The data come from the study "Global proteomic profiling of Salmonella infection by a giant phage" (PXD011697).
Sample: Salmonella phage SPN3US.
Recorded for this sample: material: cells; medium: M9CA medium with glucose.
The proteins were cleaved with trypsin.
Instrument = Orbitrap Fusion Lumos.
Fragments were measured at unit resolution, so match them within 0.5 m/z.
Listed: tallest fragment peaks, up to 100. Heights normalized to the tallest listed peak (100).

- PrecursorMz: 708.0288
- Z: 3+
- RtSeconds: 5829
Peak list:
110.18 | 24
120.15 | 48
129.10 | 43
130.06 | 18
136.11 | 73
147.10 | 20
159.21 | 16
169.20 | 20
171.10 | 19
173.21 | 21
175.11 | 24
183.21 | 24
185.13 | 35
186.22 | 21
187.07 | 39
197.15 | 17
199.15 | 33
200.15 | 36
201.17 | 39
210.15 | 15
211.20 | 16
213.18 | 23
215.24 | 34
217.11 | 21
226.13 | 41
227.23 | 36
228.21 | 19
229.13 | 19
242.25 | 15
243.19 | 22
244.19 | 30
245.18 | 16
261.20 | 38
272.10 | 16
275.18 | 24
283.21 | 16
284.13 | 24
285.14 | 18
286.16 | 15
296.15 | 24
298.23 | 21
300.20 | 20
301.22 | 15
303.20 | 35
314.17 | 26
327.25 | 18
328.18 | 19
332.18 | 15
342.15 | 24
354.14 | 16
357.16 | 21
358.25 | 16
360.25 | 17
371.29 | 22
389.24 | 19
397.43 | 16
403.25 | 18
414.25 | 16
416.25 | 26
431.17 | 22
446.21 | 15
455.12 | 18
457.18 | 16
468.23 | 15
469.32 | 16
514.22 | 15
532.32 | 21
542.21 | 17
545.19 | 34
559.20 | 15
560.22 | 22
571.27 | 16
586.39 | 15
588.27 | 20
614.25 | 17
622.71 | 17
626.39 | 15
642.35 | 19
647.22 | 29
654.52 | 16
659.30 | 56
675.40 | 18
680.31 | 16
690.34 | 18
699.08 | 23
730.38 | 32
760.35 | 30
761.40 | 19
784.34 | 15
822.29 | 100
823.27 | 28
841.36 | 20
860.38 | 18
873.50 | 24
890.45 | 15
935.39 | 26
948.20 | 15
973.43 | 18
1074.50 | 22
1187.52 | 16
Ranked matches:
1) (+26)-EFLENYLLTDQGLEAVNK, good
Mods: an acetaldehyde adduct on the N-terminus; Calculated monoisotopic mass: 2121.0630 Da; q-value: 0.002; Measured neutral mass: 2121.065 Da; Stretches of unproven order: E1-F2, D10-Q11, G12-L13
Assignments: 120.15 [Imm-F], 129.10 [y1-H2O], 136.11 [Imm-Y], 147.10 [y1], 261.20 [y2], 275.18 [a2], 303.20 [b2], 360.25 [y3], 414.25 [y4-NH3], 416.25 [b3], 431.17 [y4], 545.19 [b4], 560.22 [y5], 659.30 [b5], 730.38 [y7], 822.29 [b6], 823.27 [b6 iso1], 935.39 [b7], 973.43 [y9], 1074.50 [y10], 1187.52 [y11]